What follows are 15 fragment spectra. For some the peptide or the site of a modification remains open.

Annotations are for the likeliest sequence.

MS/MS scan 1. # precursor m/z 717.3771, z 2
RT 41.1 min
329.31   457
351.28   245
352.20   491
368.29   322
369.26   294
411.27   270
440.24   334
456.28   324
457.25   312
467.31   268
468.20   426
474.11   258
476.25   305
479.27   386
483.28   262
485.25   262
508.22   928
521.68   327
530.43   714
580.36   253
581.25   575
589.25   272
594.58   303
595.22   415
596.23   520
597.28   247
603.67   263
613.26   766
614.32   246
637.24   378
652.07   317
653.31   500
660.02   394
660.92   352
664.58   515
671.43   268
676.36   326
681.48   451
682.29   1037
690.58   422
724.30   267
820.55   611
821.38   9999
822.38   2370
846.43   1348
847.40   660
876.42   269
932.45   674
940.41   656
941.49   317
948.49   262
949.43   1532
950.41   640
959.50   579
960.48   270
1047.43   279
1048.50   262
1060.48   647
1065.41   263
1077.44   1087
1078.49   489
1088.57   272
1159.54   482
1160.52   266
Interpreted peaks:
352.20,y4
508.22,y6
637.24,y7
724.30,y8
821.38,y9
949.43,y10
1077.44,y11
485.25,b5
613.26,b6
932.45,y10-NH3
1060.48,y11-NH3
1159.54,y12-NH3
468.20,b5-NH3
595.22,b6-H2O
596.23,b6-NH3
1065.41,b11-NH3
682.29,a7
597.28,b6-NH3+i
614.32,b6+i
822.38,y9+i
950.41,y10+i
1078.49,y11+i
1160.52,y12-NH3+i
Peptide call: LSGVQQPSEGVGGGR(+6.02) [near certain, 99%]
Molecular formula: C52[13C]6H98N20O22
Share of listed intensity explained: 60%
Organism: Homo sapiens

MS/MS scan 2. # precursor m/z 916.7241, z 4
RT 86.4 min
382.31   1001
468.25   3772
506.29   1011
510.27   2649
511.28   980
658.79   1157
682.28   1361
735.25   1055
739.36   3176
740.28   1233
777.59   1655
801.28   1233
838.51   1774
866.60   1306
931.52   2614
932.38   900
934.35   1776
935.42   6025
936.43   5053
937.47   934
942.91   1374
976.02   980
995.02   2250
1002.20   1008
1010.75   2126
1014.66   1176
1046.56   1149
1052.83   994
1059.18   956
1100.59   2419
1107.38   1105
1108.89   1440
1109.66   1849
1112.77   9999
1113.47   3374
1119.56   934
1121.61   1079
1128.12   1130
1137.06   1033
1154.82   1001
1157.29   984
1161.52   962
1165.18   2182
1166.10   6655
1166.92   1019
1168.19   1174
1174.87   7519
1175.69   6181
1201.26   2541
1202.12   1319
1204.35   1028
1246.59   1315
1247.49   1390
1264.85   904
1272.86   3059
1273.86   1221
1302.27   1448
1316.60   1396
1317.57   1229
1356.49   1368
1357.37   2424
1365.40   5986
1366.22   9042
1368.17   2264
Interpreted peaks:
510.27,y4
682.28,y6
739.36,y7
838.51,y8
935.42,y9
468.25,y9(2+)
1316.60,y13
658.79,y13(2+)
1161.52,y23(2+)
1112.77,y34(3+)
1174.87,b25(2+)
1272.86,b27(2+)
1365.40,b29(2+)
976.02,b31(3+)
511.28,y4+i
740.28,y7+i
1317.57,y13+i
Peptide call: EGAAPGAAR(+10.01)PTAPNAQTPSHLGATLPVGQPVGGDPEVR(+10.01) [very likely, 90%]
Molecular formula: C144[13C]12H251N41[15N]8O52
Share of listed intensity explained: 37%
Organism: Homo sapiens

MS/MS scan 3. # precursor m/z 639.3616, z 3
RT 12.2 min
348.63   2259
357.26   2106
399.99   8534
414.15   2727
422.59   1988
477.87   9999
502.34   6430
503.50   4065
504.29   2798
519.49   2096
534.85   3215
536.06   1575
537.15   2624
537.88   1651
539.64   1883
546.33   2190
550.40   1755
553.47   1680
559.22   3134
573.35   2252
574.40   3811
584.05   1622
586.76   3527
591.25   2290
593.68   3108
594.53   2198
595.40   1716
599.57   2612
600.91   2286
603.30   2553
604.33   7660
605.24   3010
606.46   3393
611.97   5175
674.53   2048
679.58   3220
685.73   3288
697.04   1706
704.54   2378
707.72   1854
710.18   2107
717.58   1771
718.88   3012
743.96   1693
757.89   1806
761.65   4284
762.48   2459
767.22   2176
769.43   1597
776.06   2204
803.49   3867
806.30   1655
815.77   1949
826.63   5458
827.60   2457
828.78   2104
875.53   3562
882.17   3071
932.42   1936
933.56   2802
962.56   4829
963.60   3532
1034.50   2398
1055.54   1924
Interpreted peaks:
717.58,y6
875.53,y8
962.56,y9
679.58,y13(2+)
606.46,y17(3+)
559.22,b5
357.26,b7(2+)
477.87,b9(2+)
776.06,b15(2+)
502.34,y4 or b4
963.60,y9+i
Peptide call: VR(+10.01)VHGPGIQSGTTNK(+8.01)PNK(+8.01) [near certain, 99%]
Molecular formula: C62[13C]18H136N20[15N]8O25
Share of listed intensity explained: 23%
Organism: Homo sapiens

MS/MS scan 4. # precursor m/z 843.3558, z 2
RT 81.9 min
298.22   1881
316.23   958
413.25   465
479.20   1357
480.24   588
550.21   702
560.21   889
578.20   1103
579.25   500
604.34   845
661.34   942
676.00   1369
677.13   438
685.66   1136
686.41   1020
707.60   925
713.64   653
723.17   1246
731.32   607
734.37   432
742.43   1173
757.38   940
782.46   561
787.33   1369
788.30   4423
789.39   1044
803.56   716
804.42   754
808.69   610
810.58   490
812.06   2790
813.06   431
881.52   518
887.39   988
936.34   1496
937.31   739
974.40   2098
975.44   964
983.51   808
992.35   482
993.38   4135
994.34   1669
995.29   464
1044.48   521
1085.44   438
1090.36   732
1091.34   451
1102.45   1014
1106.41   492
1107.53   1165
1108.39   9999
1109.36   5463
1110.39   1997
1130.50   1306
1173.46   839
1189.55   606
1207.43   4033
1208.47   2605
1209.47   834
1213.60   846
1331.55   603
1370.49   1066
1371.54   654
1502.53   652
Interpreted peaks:
298.22,y2
413.25,y3
661.34,y5
936.34,y7
993.38,y8
1108.39,y9
1207.43,y10
604.34,y10(2+)
1370.49,y11
685.66,y11(2+)
742.43,y12(2+)
316.23,b3
479.20,b4
578.20,b5
804.42,y6-NH3
1090.36,y9-H2O
1189.55,y10-H2O
550.21,a5
560.21,y4 or b5-H2O
480.24,b4+i
579.25,b5+i
937.31,y7+i
994.34,y8+i
1109.36,y9+i
1208.47,y10+i
1371.54,y11+i
Peptide call: DSLYVDGDC(+57.02)TM(+15.99)DIR(+10.01) [near certain, 99%]
Molecular formula: C61[13C]6H106N14[15N]4O28S2
Share of listed intensity explained: 55%
Organism: Homo sapiens

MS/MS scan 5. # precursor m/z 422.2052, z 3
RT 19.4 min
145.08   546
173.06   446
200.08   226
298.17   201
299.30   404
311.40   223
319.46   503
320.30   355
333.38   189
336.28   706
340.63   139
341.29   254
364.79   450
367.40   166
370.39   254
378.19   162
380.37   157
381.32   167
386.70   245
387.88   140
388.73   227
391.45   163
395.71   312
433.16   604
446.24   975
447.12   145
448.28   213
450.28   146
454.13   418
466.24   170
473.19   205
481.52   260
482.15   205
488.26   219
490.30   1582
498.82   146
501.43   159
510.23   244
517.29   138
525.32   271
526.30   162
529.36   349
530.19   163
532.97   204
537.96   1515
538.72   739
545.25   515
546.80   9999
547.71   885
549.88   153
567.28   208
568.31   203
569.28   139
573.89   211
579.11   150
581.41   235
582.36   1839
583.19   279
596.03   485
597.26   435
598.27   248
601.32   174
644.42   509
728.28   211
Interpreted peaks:
341.29,y2
728.28,y5
433.16,y6(2+)
490.30,y7(2+)
546.80,y8(2+)
582.36,y9(2+)
173.06,b2
145.08,a2
Peptide call: TALNHC(+57.02)NLC(+57.02)R(+6.02) [near certain, 99%]
Molecular formula: C43[13C]6H83N19O16S2
Share of listed intensity explained: 47%
Organism: Homo sapiens

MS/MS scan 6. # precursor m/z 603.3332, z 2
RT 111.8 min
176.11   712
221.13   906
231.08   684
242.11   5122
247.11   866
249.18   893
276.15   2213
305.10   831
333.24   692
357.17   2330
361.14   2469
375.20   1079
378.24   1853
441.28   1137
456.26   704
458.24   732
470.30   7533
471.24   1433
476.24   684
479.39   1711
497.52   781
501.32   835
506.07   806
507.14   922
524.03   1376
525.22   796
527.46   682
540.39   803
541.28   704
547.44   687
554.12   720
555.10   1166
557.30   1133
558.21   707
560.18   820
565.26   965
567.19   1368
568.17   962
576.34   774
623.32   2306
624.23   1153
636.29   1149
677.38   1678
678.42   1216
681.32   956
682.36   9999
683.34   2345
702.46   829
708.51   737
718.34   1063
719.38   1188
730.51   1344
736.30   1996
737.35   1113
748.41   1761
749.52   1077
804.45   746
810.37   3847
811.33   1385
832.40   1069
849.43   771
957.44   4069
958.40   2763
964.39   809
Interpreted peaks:
242.11,y2
357.17,y3
470.30,y4
682.36,y6
810.37,y7
957.44,y8
479.39,y8(2+)
249.18,b2
524.03,b4
623.32,b5
736.30,b6
849.43,b7
964.39,b8
565.26,y5-H2O
231.08,b2-H2O
378.24,b3-H2O
506.07,b4-H2O
507.14,b4-NH3
718.34,b6-H2O
719.38,b6-NH3
832.40,b7-NH3
221.13,a2
708.51,a6
471.24,y4+i
624.23,b5+i
683.34,y6+i
737.35,b6+i
811.33,y7+i
958.40,y8+i
Peptide call: FTFQVIIDGR(+10.01) [near certain, 99%]
Molecular formula: C50[13C]6H86N10[15N]4O15
Share of listed intensity explained: 64%
Organism: Homo sapiens

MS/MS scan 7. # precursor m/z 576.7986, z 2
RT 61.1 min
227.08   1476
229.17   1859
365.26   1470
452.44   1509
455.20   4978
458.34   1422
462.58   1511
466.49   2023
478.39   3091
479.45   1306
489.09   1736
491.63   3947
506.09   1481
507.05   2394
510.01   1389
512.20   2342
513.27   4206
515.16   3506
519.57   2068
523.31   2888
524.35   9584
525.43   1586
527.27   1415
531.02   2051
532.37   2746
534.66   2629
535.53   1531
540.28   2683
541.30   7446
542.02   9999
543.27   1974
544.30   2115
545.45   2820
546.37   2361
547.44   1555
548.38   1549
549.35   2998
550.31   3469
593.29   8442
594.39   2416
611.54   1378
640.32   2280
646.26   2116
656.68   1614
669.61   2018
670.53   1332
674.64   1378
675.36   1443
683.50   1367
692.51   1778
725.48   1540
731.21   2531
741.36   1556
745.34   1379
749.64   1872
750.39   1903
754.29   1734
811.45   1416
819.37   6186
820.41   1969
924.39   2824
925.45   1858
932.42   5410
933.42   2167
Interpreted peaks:
675.36,y6
924.39,y8
527.27,y9(2+)
229.17,b2
365.26,b3
478.39,b4
593.29,b5
819.37,b7
932.42,b8
524.35,b9(2+)
479.45,b4+i
594.39,b5+i
820.41,b7+i
925.45,y8+i
933.42,b8+i
Peptide call: VEK(+8.01)LDPELDS [near certain, 99%]
Molecular formula: C43[13C]6H81N9[15N]2O20
Share of listed intensity explained: 30%
Organism: Homo sapiens

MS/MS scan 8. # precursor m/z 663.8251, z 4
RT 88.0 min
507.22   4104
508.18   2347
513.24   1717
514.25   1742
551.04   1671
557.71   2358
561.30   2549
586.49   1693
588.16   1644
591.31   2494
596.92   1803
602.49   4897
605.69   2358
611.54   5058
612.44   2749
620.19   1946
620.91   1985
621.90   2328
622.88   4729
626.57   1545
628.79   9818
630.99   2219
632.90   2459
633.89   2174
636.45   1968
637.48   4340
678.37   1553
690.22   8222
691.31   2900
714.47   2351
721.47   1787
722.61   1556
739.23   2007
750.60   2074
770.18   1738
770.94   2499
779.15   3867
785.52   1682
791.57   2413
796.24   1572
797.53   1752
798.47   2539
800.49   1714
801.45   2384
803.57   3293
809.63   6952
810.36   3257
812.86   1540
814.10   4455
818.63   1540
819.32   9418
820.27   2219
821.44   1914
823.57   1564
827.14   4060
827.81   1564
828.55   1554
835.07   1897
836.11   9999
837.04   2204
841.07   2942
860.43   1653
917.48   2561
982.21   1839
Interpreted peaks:
561.30,y4
690.22,y5
819.32,y6
809.63,y19(3+)
721.47,b12(2+)
779.15,b13(2+)
836.11,b14(2+)
917.48,b15(2+)
982.21,b16(2+) or y7
691.31,y5+i
820.27,y6+i
Peptide call: LLTQHENIK(+8.01)NEIDNYEEDYQK(+8.01) [likely, 75%]

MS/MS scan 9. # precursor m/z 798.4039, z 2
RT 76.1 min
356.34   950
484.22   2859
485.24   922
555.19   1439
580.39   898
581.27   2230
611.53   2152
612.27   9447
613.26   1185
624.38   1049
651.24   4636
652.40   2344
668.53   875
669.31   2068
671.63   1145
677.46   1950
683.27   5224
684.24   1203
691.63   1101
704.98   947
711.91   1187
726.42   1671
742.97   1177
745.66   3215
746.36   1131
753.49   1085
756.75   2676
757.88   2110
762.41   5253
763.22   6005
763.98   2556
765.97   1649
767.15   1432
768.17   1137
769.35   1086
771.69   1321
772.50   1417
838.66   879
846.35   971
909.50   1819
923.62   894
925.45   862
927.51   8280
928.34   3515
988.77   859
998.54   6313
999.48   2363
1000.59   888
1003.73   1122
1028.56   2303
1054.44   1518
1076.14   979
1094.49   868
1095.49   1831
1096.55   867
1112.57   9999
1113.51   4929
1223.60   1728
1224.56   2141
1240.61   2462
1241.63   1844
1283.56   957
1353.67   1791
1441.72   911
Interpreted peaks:
555.19,y5
612.27,y6
683.27,y7
927.51,y9
998.54,y10
1112.57,y11
1240.61,y12
1353.67,y13
677.46,y13(2+)
356.34,b3
669.31,b6
1441.72,b14
909.50,y9-H2O
1223.60,y12-NH3
580.39,b5-H2O
581.27,b5-NH3
651.24,b6-H2O
484.22,b4 or y4
1094.49,b11-H2O or y11-H2O
1095.49,b11-NH3 or y11-NH3
613.26,y6+i
684.24,y7+i
928.34,y9+i
999.48,y10+i
1113.51,y11+i
1241.63,y12+i
Peptide call: ELIQNAEDAGATEVK(+8.01) [near certain, 99%]
Molecular formula: C60[13C]6H110N16[15N]2O27
Share of listed intensity explained: 57%
Organism: Homo sapiens

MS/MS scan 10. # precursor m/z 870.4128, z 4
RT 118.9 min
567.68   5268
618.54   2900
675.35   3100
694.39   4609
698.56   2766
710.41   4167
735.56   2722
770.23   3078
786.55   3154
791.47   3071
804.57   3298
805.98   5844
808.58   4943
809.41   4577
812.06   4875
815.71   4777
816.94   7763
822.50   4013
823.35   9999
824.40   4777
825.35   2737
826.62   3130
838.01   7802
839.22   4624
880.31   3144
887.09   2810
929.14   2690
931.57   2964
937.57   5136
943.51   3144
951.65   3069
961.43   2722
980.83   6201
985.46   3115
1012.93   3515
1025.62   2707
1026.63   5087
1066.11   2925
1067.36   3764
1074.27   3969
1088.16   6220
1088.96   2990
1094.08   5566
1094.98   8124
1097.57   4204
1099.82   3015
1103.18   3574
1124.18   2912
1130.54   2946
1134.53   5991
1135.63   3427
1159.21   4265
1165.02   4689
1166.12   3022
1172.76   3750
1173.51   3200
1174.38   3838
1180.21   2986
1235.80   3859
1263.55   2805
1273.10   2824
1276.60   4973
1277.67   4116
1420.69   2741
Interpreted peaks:
694.39,y5
823.35,y6
1134.53,y9
980.83,y16(2+)
1066.11,y18(2+)
675.35,b8
618.54,b13(2+)
1173.51,b23(2+)
1263.55,b25-H2O(2+) or b25-NH3(2+)
824.40,y6+i
1135.63,y9+i
Peptide call: VVYGGGAAEISC(+57.02)ALAVSQEADK(+8.01)C(+57.02)PTLEQYAM(+15.99)R(+10.01) [very likely, 90%]
Molecular formula: C134[13C]12H234N34[15N]6O51S3
Share of listed intensity explained: 19%
Organism: Homo sapiens

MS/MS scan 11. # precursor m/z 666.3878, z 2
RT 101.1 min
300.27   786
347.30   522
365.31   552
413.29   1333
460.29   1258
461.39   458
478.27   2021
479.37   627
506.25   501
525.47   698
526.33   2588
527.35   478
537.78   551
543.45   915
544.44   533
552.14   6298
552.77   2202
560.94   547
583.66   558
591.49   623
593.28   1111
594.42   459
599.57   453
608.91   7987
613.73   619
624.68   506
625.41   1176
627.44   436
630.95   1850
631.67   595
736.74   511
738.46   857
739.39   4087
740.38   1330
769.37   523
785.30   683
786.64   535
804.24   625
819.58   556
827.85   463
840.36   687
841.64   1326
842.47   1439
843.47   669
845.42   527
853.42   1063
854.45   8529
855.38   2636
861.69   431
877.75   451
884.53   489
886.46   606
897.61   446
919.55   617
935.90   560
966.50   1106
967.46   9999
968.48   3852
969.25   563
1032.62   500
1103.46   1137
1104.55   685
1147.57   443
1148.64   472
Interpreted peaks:
300.27,y2
413.29,y3
526.33,y4
625.41,y5
739.39,y6
854.45,y7
967.46,y8
552.14,y9(2+)
608.91,y10(2+)
365.31,b3
478.27,b4
593.28,b5
919.55,b8
1032.62,b9
1147.57,b10
543.45,y9-H2O(2+)
347.30,b3-H2O
460.29,b4-H2O
479.37,b4+i
527.35,y4+i
594.42,b5+i
740.38,y6+i
855.38,y7+i
968.48,y8+i
Peptide call: DLK(+8.01)LDNVLLDR(+10.01) [near certain, 99%]
Molecular formula: C45[13C]12H100N10[15N]6O19
Share of listed intensity explained: 68%
Organism: Homo sapiens

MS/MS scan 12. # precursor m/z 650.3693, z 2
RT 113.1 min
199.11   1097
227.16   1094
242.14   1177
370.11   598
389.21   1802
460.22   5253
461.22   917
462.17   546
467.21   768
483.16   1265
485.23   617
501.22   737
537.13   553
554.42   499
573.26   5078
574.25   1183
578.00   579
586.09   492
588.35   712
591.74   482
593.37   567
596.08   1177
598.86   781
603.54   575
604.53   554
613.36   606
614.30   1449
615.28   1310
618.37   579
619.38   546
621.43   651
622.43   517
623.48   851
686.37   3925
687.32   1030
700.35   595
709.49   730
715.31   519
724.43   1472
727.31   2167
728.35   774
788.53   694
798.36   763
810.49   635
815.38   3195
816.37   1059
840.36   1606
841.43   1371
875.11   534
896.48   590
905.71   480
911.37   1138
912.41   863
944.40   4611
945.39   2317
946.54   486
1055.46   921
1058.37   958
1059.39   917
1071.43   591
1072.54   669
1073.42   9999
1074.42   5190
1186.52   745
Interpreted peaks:
242.14,y2
389.21,y3
460.22,y4
573.26,y5
686.37,y6
815.38,y7
944.40,y8
1073.42,y9
537.13,y9(2+)
1186.52,y10
227.16,b2
485.23,b4
614.30,b5
727.31,b6
840.36,b7
911.37,b8
1058.37,b9
798.36,y7-NH3
1055.46,y9-H2O
467.21,b4-H2O
199.11,a2
461.22,y4+i
574.25,y5+i
687.32,y6+i
728.35,b6+i
816.37,y7+i
945.39,y8+i
1074.42,y9+i
Peptide call: LLEEEIIAFSK(+8.01) [near certain, 99%]
Molecular formula: C54[13C]6H98N10[15N]2O19
Share of listed intensity explained: 70%
Organism: Homo sapiens

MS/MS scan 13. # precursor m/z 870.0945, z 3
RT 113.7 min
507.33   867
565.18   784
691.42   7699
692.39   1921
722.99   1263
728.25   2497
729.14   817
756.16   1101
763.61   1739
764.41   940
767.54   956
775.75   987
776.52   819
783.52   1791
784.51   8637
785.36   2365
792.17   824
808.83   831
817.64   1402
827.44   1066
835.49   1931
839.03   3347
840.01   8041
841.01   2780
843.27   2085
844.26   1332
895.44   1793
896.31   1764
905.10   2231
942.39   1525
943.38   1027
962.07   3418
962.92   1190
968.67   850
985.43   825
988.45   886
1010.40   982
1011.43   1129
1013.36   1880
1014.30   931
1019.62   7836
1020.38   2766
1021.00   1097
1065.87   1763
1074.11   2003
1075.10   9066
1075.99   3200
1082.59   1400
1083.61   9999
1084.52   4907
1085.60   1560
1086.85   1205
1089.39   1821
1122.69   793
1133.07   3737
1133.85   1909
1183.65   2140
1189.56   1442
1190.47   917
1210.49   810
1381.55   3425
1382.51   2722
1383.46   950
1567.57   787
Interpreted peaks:
565.18,y4
728.25,y5
843.27,y6
942.39,y7
1013.36,y8
507.33,y8(2+)
1381.55,y12
691.42,y12(2+)
1567.57,y13
784.51,y13(2+)
905.10,y15(2+)
962.07,y16(2+)
1019.62,y17(2+)
1083.61,y18(2+)
1133.07,y19(2+)
1189.56,y20(2+)
895.44,b8-H2O
1210.49,b10-NH3
729.14,y5+i
844.26,y6+i
943.38,y7+i
1014.30,y8+i
1382.51,y12+i
Peptide call: ETLVQDNIQWPTGLAVDYHNER(+10.01) [near certain, 99%]
Molecular formula: C108[13C]6H172N28[15N]4O38
Share of listed intensity explained: 46%
Organism: Homo sapiens

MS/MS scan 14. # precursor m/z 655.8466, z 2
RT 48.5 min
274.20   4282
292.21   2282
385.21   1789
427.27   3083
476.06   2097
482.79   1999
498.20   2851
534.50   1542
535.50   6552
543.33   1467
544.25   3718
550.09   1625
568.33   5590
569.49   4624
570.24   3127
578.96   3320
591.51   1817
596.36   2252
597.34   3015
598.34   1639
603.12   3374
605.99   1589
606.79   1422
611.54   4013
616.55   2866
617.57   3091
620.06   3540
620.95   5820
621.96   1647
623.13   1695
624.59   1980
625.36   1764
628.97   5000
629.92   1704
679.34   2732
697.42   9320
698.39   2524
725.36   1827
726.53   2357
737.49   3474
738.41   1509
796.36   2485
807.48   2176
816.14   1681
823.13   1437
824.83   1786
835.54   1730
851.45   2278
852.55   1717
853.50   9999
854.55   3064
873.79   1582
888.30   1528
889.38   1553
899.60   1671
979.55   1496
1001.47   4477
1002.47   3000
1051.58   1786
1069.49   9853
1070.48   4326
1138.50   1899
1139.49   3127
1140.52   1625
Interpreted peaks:
292.21,y2
568.33,y4
697.42,y5
796.36,y6
853.50,y7
427.27,y7(2+)
1069.49,y9
535.50,y9(2+)
578.96,b10(2+)
274.20,y2-H2O
679.34,y5-H2O
835.54,y7-H2O
1051.58,y9-H2O
498.20,b5-NH3
596.36,b6-H2O
725.36,b7-H2O
888.30,b8-H2O
889.38,b8-NH3
1001.47,b9-H2O
1138.50,b10-H2O
698.39,y5+i
854.55,y7+i
1002.47,b9-H2O+i
1070.48,y9+i
Peptide call: QISEGVEYIHK(+8.01) [near certain, 99%]
Molecular formula: C52[13C]6H91N13[15N]2O19
Share of listed intensity explained: 49%
Organism: Homo sapiens

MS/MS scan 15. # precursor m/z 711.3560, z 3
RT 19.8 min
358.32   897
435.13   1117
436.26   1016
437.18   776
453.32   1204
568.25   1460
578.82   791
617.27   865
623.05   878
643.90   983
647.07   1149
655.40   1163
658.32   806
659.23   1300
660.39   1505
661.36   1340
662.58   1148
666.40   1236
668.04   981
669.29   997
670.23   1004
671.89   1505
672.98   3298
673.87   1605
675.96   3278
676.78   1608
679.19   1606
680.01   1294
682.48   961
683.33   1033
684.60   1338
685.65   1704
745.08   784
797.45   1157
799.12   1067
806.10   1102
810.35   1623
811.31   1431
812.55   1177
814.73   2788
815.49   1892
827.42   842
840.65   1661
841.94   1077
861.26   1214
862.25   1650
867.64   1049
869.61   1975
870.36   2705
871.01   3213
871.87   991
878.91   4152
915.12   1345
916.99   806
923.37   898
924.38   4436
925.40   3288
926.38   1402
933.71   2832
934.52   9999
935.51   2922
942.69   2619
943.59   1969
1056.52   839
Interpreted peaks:
453.32,y4
568.25,y5
810.35,y7
924.38,y8
1056.52,y9
878.91,y15(2+)
672.98,y17(3+)
840.65,b14(2+)
925.40,y8+i
Peptide call: DK(+4.03)QQAEENEK(+4.03)NLEDQSSK(+4.03) [very likely, 90%]
Molecular formula: C84H126[2H]12N26O38
Share of listed intensity explained: 20%
Organism: Homo sapiens

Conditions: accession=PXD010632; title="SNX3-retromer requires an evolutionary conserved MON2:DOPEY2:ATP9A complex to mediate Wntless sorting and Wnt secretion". The sample comes from Homo sapiens. The study identifies interaction partners of the retromer-associated sorting nexin SNX3 in human cells to understand how SNX3-retromer sorts the Wnt chaperone Wntless. GFP, GFP-SNX3 and GFP-SNX12 expressing RPE-1 cells were SILAC-labelled, immunoisolated with GFP traps, pooled and analysed together in one multiplexed LC-MS/MS dataset. Conditions of this sample: strain: RPE-1; material: cell lysate; extract: GFP nanotrap immunoprecipitation; silac channels: GFP (light), GFP-SNX3 (medium), GFP-SNX12 (heavy). The sample was digested using trypsin. Fragmentation by CID; spectra measured on LTQ Orbitrap Velos. MS2 resolution: low (0.5 m/z tolerance).